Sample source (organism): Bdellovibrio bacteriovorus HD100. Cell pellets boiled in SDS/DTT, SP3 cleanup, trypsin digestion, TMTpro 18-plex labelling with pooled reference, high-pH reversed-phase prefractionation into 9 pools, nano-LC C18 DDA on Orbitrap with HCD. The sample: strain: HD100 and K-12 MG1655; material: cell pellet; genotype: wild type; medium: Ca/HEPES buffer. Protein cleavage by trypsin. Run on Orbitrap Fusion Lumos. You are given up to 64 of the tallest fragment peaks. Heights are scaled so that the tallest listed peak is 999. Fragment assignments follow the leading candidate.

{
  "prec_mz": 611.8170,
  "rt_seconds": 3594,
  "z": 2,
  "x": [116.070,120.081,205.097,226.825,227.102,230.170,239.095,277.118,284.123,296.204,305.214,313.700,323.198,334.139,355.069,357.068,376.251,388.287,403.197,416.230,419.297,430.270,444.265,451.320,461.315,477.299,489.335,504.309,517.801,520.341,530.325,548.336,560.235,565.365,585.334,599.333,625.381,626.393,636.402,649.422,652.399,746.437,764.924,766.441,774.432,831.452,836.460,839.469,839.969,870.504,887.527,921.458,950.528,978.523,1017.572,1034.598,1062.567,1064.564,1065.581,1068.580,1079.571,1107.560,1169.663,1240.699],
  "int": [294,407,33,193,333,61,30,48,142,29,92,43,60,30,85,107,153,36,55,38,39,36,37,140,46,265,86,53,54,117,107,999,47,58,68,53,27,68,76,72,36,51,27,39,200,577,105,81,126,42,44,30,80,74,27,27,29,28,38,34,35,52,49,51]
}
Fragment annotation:
mz,ion
116.070,y1
120.081,immonium F
205.097,int. GF
227.102,y2-H2O
277.118,int. FE
284.123,int. PEG
305.214,intact tag
334.139,int. EGF
376.251,b1
477.299,b2
520.341,a3
530.325,b3-H2O
548.336,b3
560.235,y5-H2O
746.437,a5
774.432,b5
831.452,b6
950.528,a7
978.523,b7
1079.571,a8
1107.560,b8
Interpretation: [TMTpro]-ATAPEGFEP [99%]
Modified residues: a TMTpro tag on the N-terminus
Molecular formula: C49[13C]7H84N10[15N]2O18
Mass error: -0.6 ppm
Backbone bonds with an ion: 7 of 8
Protein's organism: Bdellovibrio bacteriovorus